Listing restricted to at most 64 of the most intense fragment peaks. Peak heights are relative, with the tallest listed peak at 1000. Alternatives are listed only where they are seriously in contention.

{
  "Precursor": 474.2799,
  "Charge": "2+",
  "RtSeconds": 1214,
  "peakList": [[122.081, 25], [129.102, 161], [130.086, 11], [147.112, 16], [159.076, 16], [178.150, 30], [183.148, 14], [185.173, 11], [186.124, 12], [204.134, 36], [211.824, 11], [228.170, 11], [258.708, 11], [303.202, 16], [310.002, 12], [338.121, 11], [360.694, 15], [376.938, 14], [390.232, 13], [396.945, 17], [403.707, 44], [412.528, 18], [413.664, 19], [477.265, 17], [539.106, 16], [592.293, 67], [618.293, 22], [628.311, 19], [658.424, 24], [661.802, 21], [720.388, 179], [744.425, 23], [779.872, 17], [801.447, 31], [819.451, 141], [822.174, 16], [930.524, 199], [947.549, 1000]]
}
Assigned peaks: 129.102 is y1-H2O; 130.086 is y1-NH3; 147.112 is y1; 186.124 is y2-H2O; 204.134 is y2; 228.170 is b2; 303.202 is y3; 360.694 is y7++; 390.232 is y4; 477.265 is y5; 592.293 is y6; 720.388 is y7; 744.425 is b7; 801.447 is b8; 819.451 is y8; 947.549 is precursor
Call: KVKDSSVGK
Estimated confidence: 99%
Alternatives: n/a
Modifications: none; Explained intensity: 75%; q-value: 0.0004; Protein match: Protein AF1q (MLLT11, Q13015); Location: 39-47; Taxon: Homo sapiens

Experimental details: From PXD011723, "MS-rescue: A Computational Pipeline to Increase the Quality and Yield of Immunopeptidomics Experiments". The biological source of the sample is Homo sapiens. Note that the peptides were measured with no protease digestion. Mass spectrometer: Orbitrap Fusion Lumos.